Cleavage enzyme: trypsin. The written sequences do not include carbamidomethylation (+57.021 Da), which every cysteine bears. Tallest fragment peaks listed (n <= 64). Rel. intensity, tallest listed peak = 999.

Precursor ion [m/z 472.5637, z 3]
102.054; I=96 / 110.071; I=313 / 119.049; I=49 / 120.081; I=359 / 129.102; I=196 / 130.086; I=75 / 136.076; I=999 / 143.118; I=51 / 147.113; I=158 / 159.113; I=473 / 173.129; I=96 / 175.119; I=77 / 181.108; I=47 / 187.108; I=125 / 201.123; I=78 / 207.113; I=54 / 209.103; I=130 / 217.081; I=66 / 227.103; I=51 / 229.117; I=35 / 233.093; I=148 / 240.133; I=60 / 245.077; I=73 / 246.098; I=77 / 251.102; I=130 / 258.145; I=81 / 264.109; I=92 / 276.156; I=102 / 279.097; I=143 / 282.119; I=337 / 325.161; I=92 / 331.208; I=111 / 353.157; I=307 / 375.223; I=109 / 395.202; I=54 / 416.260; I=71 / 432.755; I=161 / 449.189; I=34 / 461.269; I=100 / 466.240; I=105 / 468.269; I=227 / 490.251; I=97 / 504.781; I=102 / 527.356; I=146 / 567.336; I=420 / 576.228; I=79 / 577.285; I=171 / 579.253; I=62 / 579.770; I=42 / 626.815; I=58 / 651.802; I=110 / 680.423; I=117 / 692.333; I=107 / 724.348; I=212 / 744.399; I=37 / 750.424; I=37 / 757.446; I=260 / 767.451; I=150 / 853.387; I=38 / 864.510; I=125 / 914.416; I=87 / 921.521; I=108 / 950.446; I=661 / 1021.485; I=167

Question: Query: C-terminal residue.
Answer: Lysine [K].

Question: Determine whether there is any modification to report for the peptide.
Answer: Nope.

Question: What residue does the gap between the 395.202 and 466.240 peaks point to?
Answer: The distance between the peaks is 71.038, which fits the residue mass of alanine (A), 71.037.

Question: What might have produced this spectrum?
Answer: {"IGSHAPEFSDVEK": 0.99}

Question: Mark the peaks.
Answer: E immonium at 102.054, H immonium at 110.071, F immonium at 120.081, y1-H2O at 129.102, y1-NH3 at 130.086, a2 at 143.118, y1 at 147.113, b3-H2O at 240.133, b3 at 258.145, int. GSH-H2O at 264.109, y2 at 276.156, int. GSH at 282.119, int. GSHA at 353.157, y3 at 375.223, b4 at 395.202, b5 at 466.240, y4 at 490.251, int. PEFSD at 576.228, y5 at 577.285, y10^2+ at 579.770, y12^2+ at 651.802, b7 at 692.333, y6 at 724.348, y7 at 853.387, y8 at 950.446, y9 at 1021.485

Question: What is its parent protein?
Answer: Nucleoporin-interacting protein NIC96 (SMACR_02409, A0A8S8ZKL7), residues 417 to 429.

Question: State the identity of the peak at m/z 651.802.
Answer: The signal at m/z 651.802 corresponds to y12^2+, namely the last 12 residues (GSHAPEFSDVEK), charge 2+.

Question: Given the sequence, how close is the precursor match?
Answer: The theoretical value, m/z 472.5649, yields a relative error of -2.5 ppm.

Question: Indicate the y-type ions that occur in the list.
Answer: y1, y2, y3, y4, y5, y6, y7, y8, y9, y10 and y12.